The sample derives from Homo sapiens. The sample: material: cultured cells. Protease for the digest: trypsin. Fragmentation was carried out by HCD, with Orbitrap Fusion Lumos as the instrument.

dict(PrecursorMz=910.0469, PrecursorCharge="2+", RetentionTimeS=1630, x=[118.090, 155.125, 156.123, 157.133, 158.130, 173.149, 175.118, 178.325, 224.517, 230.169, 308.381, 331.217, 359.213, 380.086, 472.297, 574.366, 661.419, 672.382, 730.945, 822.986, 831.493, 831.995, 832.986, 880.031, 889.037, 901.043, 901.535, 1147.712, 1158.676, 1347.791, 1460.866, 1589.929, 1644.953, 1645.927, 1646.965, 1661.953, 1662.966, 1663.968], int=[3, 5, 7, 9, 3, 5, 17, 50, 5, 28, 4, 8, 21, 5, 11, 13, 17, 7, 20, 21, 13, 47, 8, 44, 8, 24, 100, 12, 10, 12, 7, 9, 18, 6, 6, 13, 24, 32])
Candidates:
1. (tmt)-EIAEK(tmt)EK(tmt)ER | very strong
Molecular formula: C71[13C]12H142N17[15N]3O24
Matched intensity: 53%
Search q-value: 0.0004
Neutral mass: 1818.079 Da
Order not shown by the fragments: A3-E4, K5-E6, K7-E8
Marked peaks:
y1: 175.118
whole tag: 230.169
a1: 331.217
b1: 359.213
b2: 472.297
y5++: 574.366
y3: 661.419
b4: 672.382
y8++: 730.945
b8++: 822.986
precursor-H2O++: 901.043
precursor-NH3++: 901.535
y5: 1147.712
b6: 1158.676
y7: 1347.791
y8: 1460.866
b8: 1644.953